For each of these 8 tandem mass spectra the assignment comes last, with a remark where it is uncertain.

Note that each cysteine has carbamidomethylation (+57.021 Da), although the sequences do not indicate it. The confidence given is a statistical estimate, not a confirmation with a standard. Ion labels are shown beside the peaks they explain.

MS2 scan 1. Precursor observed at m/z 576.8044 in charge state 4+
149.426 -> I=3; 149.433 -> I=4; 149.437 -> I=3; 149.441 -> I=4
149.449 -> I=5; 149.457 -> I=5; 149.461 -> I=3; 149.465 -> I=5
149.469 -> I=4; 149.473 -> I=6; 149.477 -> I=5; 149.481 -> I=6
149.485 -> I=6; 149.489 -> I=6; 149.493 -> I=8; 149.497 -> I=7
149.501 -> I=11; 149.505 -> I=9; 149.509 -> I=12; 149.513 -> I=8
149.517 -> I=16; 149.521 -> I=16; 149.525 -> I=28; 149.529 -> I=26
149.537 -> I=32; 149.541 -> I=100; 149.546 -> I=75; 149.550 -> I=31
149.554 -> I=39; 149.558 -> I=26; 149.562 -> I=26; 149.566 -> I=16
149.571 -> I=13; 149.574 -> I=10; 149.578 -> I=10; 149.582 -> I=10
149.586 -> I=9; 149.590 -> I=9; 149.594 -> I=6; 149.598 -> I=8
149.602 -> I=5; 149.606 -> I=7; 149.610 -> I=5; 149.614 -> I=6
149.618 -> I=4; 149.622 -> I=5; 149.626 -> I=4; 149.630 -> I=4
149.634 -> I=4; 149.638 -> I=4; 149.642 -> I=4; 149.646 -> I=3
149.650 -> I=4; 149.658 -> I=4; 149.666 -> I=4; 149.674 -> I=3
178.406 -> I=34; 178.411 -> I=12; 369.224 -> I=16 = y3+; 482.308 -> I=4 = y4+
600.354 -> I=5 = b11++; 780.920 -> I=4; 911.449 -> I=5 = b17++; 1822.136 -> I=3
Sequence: VHAQRPNLIGLTSGDM(+15.99)DLPPR at M+1
Confidence: 30%
Also possible: something unlisted (confidence 70%)

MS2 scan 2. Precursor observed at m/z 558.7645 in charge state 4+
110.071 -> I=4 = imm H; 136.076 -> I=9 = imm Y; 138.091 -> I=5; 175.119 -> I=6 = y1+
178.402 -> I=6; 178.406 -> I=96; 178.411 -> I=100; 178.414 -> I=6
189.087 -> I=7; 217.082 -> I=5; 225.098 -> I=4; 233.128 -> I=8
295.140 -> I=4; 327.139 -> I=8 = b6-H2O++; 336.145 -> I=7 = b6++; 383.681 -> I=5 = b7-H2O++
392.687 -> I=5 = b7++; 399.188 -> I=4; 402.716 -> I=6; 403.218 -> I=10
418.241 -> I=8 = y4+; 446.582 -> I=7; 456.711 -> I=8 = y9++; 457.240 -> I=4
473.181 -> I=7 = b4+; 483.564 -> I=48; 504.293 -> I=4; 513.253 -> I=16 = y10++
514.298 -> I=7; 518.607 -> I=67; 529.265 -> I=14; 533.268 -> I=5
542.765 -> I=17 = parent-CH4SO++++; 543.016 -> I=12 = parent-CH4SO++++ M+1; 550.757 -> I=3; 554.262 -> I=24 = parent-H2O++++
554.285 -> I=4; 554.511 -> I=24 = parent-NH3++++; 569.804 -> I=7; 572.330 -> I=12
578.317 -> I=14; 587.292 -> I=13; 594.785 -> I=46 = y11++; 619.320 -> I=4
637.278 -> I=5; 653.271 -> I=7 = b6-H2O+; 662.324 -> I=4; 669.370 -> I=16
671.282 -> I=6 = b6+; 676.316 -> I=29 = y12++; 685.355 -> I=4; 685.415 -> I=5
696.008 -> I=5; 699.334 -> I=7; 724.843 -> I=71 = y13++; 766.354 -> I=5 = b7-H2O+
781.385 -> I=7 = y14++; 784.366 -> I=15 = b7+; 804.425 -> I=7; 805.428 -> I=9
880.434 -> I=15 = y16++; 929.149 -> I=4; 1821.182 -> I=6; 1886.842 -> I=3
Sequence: M(+15.99)TSHPTLPYYLTGAQDGSVR with a sodium ion in place of a proton (+21.982 Da) (unlocalised)
Confidence: 35%
Also possible: something unlisted (confidence 65%)

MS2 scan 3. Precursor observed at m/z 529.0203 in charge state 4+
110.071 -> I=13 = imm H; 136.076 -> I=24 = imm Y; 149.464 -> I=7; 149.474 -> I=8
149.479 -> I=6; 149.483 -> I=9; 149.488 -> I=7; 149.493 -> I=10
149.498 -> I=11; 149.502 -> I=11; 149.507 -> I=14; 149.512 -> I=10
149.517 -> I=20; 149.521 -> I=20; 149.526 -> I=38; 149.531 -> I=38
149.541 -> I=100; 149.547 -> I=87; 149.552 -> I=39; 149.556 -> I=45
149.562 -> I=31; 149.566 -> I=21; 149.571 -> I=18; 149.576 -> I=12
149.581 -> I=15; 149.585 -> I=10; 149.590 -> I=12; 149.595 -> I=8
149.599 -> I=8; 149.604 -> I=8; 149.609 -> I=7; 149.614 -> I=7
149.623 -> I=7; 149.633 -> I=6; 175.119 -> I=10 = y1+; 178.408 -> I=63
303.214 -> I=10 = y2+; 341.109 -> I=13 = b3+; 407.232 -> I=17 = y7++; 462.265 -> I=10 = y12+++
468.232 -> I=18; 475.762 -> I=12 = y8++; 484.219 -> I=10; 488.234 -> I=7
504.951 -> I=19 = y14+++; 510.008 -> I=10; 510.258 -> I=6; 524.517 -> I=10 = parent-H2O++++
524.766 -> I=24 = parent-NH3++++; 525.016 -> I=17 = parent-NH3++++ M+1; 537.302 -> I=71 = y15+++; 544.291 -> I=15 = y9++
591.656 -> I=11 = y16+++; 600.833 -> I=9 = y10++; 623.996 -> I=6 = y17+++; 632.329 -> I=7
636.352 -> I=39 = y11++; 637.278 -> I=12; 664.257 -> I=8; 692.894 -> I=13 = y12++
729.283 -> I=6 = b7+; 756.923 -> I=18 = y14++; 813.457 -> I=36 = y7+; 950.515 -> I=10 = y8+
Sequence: DQN(-17.03)YPGAIAIHHPNVAEKR
Confidence: 40%
Also possible: DQ(-17.03)NYPGAIAIHHPNVAEKR (confidence 35%); something unlisted (confidence 25%)
The doubt is over which residue is modified.

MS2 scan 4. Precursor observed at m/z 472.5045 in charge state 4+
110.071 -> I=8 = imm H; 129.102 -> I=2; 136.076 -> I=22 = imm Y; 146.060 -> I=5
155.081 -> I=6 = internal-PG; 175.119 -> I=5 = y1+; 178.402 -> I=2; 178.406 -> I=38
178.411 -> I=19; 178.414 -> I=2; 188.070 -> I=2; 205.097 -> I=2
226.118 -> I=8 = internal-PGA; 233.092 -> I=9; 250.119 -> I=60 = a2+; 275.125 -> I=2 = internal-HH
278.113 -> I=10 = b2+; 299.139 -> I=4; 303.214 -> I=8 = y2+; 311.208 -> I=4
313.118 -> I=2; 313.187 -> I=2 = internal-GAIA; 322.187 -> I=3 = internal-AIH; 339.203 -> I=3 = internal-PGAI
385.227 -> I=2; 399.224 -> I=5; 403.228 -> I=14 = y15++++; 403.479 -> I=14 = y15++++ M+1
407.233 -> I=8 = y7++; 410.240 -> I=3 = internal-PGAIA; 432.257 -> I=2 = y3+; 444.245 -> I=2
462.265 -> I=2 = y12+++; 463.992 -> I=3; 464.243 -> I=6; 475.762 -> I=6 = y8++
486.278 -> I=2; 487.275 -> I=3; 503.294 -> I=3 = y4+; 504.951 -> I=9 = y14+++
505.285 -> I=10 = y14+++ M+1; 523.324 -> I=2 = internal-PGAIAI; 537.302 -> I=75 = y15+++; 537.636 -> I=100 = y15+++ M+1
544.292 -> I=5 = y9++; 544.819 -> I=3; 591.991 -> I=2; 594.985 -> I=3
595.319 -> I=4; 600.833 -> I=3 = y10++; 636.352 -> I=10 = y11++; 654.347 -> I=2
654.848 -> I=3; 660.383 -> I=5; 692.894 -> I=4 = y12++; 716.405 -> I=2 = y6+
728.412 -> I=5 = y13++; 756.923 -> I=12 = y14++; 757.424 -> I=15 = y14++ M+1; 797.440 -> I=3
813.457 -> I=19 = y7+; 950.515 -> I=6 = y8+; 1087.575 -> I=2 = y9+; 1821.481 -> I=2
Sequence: NYPGAIAIHHPNVAEKR
Confidence: 99%
Calculated mass: 1885.9911 Da

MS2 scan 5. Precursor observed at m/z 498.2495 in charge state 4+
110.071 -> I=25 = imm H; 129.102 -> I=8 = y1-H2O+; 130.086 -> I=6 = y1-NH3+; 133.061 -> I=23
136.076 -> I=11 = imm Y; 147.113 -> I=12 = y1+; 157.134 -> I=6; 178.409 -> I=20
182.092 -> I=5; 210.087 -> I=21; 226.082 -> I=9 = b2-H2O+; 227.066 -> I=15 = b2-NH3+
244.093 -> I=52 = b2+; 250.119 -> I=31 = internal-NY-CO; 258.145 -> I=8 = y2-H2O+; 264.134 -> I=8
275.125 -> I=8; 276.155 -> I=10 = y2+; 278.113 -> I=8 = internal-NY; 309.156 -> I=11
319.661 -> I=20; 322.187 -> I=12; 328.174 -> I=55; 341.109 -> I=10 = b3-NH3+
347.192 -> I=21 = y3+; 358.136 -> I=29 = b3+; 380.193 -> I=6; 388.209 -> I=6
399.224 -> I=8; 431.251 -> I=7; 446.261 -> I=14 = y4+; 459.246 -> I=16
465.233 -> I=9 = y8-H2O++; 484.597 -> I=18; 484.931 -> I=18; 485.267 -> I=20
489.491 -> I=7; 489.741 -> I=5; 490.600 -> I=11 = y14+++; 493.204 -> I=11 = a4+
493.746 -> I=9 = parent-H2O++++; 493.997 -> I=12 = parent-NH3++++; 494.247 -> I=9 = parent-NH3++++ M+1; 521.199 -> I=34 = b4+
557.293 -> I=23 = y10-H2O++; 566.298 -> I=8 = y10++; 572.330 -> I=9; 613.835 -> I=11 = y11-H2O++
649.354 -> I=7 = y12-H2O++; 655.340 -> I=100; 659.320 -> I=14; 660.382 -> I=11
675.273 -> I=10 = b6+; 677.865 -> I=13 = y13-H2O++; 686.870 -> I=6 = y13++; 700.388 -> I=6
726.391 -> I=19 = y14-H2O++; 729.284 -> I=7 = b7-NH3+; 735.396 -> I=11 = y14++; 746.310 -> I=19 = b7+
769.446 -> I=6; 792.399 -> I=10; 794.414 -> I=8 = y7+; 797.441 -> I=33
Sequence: DQNYPGAIAIH(+15.99)HPNVAEK
Confidence: 40%
Also possible: DQNYPGAIAIHHP(+15.99)NVAEK (confidence 20%); DQNYPGAIAIHH(+15.99)PNVAEK (confidence 5%); something unlisted (confidence 35%)
The doubt is over which residue is modified.

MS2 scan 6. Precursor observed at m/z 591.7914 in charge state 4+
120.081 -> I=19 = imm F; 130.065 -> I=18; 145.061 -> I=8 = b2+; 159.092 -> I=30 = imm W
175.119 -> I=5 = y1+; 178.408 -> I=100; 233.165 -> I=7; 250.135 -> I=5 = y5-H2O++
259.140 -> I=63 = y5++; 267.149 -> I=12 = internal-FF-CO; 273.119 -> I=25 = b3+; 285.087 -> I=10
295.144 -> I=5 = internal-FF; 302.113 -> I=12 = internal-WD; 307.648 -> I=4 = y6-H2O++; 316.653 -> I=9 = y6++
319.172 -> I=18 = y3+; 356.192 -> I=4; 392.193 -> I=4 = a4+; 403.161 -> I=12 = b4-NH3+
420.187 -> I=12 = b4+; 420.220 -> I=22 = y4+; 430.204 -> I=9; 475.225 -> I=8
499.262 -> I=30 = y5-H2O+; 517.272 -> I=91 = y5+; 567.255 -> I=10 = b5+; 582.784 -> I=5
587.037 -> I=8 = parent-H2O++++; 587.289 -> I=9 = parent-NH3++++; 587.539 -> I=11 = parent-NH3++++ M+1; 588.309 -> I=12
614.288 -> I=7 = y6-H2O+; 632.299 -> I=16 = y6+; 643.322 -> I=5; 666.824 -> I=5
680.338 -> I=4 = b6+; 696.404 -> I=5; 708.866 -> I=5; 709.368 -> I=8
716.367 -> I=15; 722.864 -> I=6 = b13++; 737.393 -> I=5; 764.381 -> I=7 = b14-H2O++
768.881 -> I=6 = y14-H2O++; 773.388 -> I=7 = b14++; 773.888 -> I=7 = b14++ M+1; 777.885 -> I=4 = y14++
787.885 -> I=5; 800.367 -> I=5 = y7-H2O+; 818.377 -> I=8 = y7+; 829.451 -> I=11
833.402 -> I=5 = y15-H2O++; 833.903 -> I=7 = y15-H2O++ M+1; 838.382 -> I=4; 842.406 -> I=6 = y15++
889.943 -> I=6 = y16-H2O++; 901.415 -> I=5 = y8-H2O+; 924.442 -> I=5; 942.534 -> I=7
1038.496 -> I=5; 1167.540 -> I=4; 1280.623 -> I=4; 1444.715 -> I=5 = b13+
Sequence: SGQFFLESIAHNITWDPTGSR at M+1
Confidence: 99%
Calculated mass: 2362.1342 Da

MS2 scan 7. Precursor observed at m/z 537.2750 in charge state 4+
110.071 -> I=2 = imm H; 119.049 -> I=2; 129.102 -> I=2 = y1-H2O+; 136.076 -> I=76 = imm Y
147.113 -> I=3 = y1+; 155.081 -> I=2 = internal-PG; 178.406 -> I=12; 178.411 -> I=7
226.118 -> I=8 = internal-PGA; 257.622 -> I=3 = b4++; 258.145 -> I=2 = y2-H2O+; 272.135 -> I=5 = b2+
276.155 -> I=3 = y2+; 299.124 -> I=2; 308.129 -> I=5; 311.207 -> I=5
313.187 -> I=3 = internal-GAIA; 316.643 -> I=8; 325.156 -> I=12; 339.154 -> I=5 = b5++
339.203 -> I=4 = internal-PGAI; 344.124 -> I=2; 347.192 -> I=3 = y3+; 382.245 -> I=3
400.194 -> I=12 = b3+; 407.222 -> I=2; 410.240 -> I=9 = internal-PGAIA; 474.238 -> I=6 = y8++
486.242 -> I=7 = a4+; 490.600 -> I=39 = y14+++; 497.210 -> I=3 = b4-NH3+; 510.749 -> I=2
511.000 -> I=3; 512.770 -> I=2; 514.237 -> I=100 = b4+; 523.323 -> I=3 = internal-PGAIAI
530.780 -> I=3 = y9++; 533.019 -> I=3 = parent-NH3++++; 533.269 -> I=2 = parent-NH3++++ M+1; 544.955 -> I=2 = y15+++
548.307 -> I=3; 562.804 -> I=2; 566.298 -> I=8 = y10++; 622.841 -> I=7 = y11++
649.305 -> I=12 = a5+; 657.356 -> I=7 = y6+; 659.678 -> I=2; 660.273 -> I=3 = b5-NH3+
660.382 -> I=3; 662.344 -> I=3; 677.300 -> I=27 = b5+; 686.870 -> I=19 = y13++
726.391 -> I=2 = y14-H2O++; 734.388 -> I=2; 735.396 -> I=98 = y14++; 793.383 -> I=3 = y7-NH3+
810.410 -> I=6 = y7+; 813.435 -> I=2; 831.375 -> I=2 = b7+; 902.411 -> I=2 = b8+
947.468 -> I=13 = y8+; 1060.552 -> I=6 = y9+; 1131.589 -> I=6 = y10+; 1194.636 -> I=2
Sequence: RDQNYPGAIAIHH(+15.99)PNVAEK
Confidence: 70%
Also possible: something unlisted (confidence 30%)

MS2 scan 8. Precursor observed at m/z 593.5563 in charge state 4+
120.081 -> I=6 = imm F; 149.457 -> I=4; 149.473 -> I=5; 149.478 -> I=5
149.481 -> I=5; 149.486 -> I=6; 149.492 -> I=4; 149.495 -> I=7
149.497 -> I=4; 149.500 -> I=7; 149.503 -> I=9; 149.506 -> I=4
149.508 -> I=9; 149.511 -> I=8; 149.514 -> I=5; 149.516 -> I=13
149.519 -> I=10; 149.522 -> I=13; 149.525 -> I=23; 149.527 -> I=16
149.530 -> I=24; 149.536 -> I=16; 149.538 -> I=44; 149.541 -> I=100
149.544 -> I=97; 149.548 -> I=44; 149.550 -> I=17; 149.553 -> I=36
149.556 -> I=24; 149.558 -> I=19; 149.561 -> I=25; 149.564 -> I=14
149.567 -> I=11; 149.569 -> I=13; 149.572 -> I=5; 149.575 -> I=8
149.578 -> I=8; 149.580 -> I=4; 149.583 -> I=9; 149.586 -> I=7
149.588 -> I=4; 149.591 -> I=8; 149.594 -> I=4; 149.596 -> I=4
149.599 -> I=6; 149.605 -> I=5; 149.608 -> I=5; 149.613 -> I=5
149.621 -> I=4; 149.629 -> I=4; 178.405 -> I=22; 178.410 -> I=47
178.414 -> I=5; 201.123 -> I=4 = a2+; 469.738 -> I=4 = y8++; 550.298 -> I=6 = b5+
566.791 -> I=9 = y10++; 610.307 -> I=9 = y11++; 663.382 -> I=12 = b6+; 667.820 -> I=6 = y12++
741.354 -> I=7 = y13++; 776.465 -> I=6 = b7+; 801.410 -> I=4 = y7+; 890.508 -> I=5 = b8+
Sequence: DILHAIINFDSPPHPDIQSNK
Confidence: 90%
Calculated mass: 2370.1968 Da

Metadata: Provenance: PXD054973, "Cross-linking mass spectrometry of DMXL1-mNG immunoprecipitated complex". The sample was prepared from Homo sapiens. Anti-mNG nanobody bead immunoprecipitation, on-bead DSSO cross-linking, LysC/trypsin digestion, SCX fractionation into 11 pooled fractions plus unfractionated; C18 90-min gradient, Orbitrap Fusion Lumos with FAIMS Pro, stepped HCD MS2. Digestion was done with trypsin. The instrument was Orbitrap Fusion Lumos, and the fragmentation method was HCD.